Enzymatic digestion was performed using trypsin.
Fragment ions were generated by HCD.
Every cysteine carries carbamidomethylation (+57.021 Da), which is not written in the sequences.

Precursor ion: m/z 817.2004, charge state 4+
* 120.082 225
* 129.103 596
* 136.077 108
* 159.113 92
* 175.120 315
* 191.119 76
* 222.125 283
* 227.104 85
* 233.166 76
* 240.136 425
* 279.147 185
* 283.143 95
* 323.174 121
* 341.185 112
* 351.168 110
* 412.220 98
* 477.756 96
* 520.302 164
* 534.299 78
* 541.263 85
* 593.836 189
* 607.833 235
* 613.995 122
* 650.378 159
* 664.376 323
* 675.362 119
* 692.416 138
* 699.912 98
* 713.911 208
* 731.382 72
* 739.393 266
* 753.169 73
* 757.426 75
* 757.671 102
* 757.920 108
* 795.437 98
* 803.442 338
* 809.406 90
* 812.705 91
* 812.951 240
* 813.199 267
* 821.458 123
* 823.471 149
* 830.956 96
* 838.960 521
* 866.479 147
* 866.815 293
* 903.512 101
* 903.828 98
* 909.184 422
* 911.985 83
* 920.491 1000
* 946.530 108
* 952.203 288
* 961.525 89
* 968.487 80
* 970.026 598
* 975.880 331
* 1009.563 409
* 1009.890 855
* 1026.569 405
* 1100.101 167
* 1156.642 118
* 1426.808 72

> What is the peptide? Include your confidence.
1. (pyro)-QKTAEKERLFLVYAKQWWREYLQIR, 0.99

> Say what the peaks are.
* 175.120 = y1
* 692.416 = y5
* 821.458 = y6
* 675.362 = y9++
* 739.393 = y10++
* 803.442 = y11++
* 838.960 = y12++
* 920.491 = y13++
* 613.995 = y13+++
* 970.026 = y14++
* 1026.569 = y15++
* 1100.101 = y16++
* 1156.642 = y17++
* 823.471 = y18+++
* 866.479 = y19+++
* 909.184 = y20+++
* 952.203 = y21+++
* 975.880 = y22+++
* 1009.563 = y23+++
* 240.136 = b2
* 341.185 = b3
* 412.220 = b4
* 541.263 = b5
* 477.756 = b8++
* 534.299 = b9++
* 607.833 = b10++
* 664.376 = b11++
* 1426.808 = b12
* 713.911 = b12++
* 795.437 = b13++
* 830.956 = b14++
* 911.985 = y13-NH3++
* 961.525 = y14-NH3++
* 222.125 = b2-H2O
* 323.174 = b3-H2O
* 812.705 = parent-H2O++++
* 812.951 = parent-NH3++++
* 120.082 = F immonium
* 136.077 = Y immonium
* 813.199 = parent-NH3++++ isotope
* 866.815 = y19+++ isotope
* 1009.890 = y23+++ isotope